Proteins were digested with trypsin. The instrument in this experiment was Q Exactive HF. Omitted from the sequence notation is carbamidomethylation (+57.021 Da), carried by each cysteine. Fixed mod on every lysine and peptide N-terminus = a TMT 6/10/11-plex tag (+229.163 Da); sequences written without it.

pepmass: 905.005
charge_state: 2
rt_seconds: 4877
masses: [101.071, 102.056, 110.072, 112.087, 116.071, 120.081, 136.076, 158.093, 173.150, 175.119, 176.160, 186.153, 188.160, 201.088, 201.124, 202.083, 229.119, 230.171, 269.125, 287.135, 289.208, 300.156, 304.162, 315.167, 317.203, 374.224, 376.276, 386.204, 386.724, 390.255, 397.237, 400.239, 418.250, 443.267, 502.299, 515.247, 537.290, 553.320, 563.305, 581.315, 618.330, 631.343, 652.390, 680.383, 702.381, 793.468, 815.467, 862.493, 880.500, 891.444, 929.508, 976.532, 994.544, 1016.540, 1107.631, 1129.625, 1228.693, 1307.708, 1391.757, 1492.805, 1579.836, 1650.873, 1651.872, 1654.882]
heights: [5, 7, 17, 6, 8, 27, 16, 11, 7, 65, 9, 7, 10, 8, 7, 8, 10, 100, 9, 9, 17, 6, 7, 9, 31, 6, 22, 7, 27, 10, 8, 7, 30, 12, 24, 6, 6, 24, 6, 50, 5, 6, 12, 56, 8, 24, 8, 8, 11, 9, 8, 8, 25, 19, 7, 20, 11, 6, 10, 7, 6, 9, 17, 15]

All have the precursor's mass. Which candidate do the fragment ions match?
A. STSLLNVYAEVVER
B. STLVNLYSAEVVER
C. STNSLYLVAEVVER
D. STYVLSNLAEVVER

Option D, STYVLSNLAEVVER. Matched fragment ions of the b and y series: 11 for A, 11 for B, 11 for C and 21 for D.

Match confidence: confident, 99%
Fragment assignments: immonium E (102.056), immonium R-NH3 (112.087), immonium Y (136.076), y1-NH3 (158.093), y1 (175.119), int(AE) (201.088), int(LS) (201.124), int(SN) (202.083), int(EV) (229.119), tag ion (230.171), y2-NH3 (287.135), a1 (289.208), int(AEV) (300.156), y2 (304.162), int(LSN) (315.167), b1 (317.203), y3-NH3 (386.204), a2 (390.255), b2-H2O (400.239), b2 (418.250), y4 (502.299), a3 (553.320), b3-H2O (563.305), b3 (581.315), y5 (631.343), a4 (652.390), b4 (680.383), y6 (702.381), b5 (793.468), y7 (815.467), b6-H2O (862.493), b6 (880.500), y8 (929.508), b7-H2O (976.532), b7 (994.544), y9 (1016.540), b8 (1107.631), y10 (1129.625), y11 (1228.693), b10 (1307.708), y12 (1391.757), y13 (1492.805)